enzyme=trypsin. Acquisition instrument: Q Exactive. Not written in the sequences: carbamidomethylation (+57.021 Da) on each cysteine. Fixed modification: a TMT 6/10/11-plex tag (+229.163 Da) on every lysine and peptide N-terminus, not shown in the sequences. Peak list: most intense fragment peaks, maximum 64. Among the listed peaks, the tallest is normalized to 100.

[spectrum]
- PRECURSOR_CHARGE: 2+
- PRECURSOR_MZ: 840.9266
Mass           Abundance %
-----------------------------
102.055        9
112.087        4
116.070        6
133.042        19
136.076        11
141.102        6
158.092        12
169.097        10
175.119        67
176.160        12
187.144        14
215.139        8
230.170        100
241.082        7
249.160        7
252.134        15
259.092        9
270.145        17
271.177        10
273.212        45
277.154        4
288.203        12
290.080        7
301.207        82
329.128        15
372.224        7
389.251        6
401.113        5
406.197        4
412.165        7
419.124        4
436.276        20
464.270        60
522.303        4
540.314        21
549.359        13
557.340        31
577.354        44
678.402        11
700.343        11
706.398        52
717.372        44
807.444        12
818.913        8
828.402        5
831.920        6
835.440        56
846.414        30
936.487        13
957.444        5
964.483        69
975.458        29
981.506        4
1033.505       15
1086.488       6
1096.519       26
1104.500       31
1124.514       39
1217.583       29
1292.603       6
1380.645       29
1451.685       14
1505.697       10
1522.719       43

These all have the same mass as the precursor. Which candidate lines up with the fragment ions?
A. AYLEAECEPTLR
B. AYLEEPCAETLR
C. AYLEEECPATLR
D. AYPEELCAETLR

C, AYLEEECPATLR. Tally of matched b and y ions: 12 for A, 14 for B, 18 for C and 8 for D.

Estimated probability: 99%
Annotated peaks: 230.170 intact tag | 301.207 b1 | 964.483 b6 | 175.119 y1 | 464.270 b2 | 835.440 b5 | 706.398 b4 | 273.212 a1 | 717.372 y6 | 577.354 b3 | 1124.514 b7 | 557.340 y5 | 1104.500 y9 | 846.414 y7 | 1380.645 y11 | 1217.583 y10 | 975.458 y8 | 1096.519 a7 | 540.314 y5-NH3 | 436.276 a2 | 133.042 imm C(cam) | 270.145 int PAT | 252.134 int PAT-H2O | 329.128 int CPA | 187.144 int TL-CO | 936.487 a6 | 549.359 a3 | 158.092 y1-NH3 | 288.203 y2 | 807.444 a5 | 700.343 y6-NH3 | 136.076 imm Y | 678.402 a4 | 169.097 int PA | 271.177 y2-NH3 | 259.092 int EE | 102.055 imm E | 215.139 int TL | 249.160 int YL-CO | 241.082 int EE-H2O | 290.080 int EC | 372.224 y3-NH3 | 389.251 y3 | 141.102 int PA-CO | 1086.488 y9-H2O | 831.920 prec-H2O++ | 1292.603 b9 | 401.113 int EEC-H2O | 828.402 y7-H2O | 957.444 y8-H2O | 277.154 int YL | 112.087 imm R-NH3 | 419.124 int EEC | 406.197 int YLE